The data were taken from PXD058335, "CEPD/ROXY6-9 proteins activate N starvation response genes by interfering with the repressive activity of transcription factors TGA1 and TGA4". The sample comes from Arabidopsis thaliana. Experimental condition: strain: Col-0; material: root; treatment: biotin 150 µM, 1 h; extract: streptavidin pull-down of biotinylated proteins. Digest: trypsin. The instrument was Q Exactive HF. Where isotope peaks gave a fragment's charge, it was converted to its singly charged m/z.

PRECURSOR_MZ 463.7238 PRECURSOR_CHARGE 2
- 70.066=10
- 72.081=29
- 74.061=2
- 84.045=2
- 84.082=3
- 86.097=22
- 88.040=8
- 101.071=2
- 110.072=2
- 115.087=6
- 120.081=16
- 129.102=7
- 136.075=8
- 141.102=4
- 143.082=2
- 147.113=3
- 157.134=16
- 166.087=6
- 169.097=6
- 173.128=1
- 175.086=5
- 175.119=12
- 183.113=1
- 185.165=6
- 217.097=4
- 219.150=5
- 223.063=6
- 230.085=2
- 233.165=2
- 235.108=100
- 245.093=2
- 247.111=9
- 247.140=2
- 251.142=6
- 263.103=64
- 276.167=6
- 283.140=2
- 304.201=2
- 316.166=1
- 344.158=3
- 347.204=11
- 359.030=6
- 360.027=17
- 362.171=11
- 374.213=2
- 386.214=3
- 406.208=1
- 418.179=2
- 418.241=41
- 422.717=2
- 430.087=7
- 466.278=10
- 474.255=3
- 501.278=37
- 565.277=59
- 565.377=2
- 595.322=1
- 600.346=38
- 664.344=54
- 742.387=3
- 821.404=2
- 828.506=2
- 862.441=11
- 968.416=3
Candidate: DFVM(+15.99)AATR
P(correct): 99%
Mods: oxidation on M4
Molecular formula: C39H63N11O13S
Calculated monoisotopic mass: 925.4328 Da
Error: +0.3 ppm
Matched intensity: 72%
Bond coverage: 7 of 7
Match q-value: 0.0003
Observed mass: 925.433 Da
Assignments: V immonium (72.081); T immonium (74.061); a1 (88.040); internal-AA-CO (115.087); F immonium (120.081); internal-AA (143.082); y1 (175.119); a2 (235.108); b2-H2O (245.093); internal-VM(+15.99) (247.111); y5-CH4SO²⁺ (251.142); b2 (263.103); y2 (276.167); y5²⁺ (283.140); b3-H2O (344.158); y3 (347.204); b3 (362.171); y7-CH4SO²⁺ (374.213); y7²⁺ (406.208); y4 (418.241); y5-CH4SO (501.278); y5 (565.277); y6-CH4SO (600.346); y6 (664.344)